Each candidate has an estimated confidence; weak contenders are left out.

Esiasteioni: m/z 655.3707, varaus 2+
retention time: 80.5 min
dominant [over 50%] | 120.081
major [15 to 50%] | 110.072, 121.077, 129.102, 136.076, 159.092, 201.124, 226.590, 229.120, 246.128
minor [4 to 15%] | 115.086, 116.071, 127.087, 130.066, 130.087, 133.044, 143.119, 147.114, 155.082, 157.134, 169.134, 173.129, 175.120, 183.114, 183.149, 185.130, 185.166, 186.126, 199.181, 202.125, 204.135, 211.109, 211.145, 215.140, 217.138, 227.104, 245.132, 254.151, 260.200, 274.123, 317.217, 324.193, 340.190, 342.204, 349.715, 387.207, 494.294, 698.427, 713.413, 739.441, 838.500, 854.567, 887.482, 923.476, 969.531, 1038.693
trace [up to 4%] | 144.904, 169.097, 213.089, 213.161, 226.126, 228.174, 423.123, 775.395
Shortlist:
#1 EVIMVLMAYIK [99%]
PTMs: none; Elemental formula: C61H104N12O15S2; Theoretical neutral mass: 1308.7186 Da; Precursor error: +6.3 ppm; Explained intensity: 23%; Bond coverage: 6 of 10; Residues the ladder does not order: E1-V2, M4-M7
Peak labels: y1-H2O (129.102), y1-NH3 (130.087), imm(Y) (136.076), y1 (147.114), a2 (201.124), b2-H2O (211.109), b2 (229.120), y2 (260.200), b3-H2O (324.193), b3 (342.204), y4 (494.294), b8 (887.482)

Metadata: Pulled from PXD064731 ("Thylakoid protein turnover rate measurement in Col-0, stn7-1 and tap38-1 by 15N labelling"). organism=Arabidopsis thaliana. The sample: strain: Col-0; genotype: wild type; treatment: 15N metabolic labelling. Proteolytic enzyme: trypsin. Instrument = Orbitrap Exploris 240; fragmentation = HCD.